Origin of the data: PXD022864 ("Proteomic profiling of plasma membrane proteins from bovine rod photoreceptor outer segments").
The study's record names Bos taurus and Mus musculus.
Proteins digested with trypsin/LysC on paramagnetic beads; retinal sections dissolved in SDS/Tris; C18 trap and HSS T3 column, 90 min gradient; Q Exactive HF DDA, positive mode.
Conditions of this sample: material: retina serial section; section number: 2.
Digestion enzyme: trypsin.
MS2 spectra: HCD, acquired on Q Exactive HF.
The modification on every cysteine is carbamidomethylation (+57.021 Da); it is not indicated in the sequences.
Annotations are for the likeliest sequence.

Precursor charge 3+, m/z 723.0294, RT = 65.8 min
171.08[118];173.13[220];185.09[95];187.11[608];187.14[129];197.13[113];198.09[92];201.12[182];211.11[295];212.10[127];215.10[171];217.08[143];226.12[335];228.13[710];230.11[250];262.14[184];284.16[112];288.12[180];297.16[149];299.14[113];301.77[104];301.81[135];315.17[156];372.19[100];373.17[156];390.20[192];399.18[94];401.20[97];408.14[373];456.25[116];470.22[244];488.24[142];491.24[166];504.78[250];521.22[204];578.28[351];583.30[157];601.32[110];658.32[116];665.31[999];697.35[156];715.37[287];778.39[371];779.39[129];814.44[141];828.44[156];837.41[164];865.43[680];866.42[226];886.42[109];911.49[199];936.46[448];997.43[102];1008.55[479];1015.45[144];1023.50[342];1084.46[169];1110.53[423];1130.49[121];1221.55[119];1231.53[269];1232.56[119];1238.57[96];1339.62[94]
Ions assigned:
* 665.31 = y6
* 228.13 = b2
* 865.43 = y8
* 936.46 = y9
* 1110.53 = y11
* 778.39 = y7
* 578.28 = y5
* 1023.50 = y10
* 211.11 = b2-17
* 715.37 = b7
* 230.11 = internal-TQ
* 173.13 = internal-SL-28
* 911.49 = b9-18
* 390.20 = y3
* 262.14 = y2
* 201.12 = internal-SL
* 288.12 = internal-TDA
* 491.24 = y4
* 697.35 = b7-18
* 828.44 = b8
* 315.17 = b3
* 373.17 = y3-17
* 297.16 = b3-18
* 217.08 = internal-TD
* 212.10 = internal-TQ-18
* 1221.55 = y12-17
* 372.19 = y3-18
* 401.20 = internal-LTDA
* 1238.57 = y12
* 1339.62 = y13
Suggested sequence: VQSLTDALTQSSASLSSTQDK, probability 99%
Calculated monoisotopic mass: 2166.0652 Da
Explained intensity: 57%
Protein's organism: Mus musculus
Stretches of unproven order: V1-Q2, L4-A7, D20-K21